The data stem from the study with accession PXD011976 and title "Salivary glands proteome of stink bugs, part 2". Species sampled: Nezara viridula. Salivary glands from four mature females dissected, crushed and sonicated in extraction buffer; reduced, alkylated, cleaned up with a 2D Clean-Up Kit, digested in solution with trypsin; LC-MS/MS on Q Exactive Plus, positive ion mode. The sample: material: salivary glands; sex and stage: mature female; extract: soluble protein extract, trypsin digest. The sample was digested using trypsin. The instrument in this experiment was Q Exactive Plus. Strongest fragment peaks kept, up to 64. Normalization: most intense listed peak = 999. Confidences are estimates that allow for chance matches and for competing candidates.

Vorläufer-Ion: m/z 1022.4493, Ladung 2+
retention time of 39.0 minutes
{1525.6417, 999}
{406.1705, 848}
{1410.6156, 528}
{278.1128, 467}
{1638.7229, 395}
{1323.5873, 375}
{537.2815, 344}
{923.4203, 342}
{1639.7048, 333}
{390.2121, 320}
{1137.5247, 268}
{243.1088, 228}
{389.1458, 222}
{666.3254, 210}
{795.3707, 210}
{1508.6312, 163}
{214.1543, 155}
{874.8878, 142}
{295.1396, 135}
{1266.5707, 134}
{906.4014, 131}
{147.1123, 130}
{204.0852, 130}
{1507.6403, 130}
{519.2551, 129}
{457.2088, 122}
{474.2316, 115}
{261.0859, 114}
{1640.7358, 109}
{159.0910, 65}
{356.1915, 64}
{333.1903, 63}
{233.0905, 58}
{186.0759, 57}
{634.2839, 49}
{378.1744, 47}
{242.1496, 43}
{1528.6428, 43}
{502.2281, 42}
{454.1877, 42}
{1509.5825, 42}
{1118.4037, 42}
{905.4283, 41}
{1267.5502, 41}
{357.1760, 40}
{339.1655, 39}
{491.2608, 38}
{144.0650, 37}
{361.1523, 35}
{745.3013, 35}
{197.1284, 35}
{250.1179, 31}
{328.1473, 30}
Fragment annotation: 147.1123 -> y1, 159.0910 -> Imm-W, 214.1543 -> QI-CO internal, 242.1496 -> QI internal, 243.1088 -> NQ internal, 250.1179 -> a2, 261.0859 -> b2-NH3, 278.1128 -> b2, 333.1903 -> y2, 356.1915 -> NQI internal, 357.1760 -> QID internal, 378.1744 -> a3, 389.1458 -> b3-NH3, 390.2121 -> y3, 406.1705 -> b3, 491.2608 -> a4, 502.2281 -> b4-NH3, 519.2551 -> b4, 537.2815 -> y4, 634.2839 -> b5, 666.3254 -> y5, 795.3707 -> y6, 874.8878 -> y15-H2O²⁺, 905.4283 -> y7-H2O, 906.4014 -> y7-NH3, 923.4203 -> y7, 1137.5247 -> y9, 1266.5707 -> y10, 1323.5873 -> y11, 1410.6156 -> y12, 1507.6403 -> b13, 1508.6312 -> y13-NH3, 1525.6417 -> y13, 1638.7229 -> y14
Sequences that fit:
1. YNQIDSGEDVQEEFGWK: almost certain, 99%
PTMs: none
Molecular formula: C90H126N22O33
Calculated mass: 2042.8858 Da
Precursor error: -0.8 ppm
Intensity explained: 84%
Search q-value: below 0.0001
Source protein: Transmembrane 9 superfamily member (NEZAVI_LOCUS819, A0A9P0DYZ5)
Location: 335-351
Protein's organism: Nezara viridula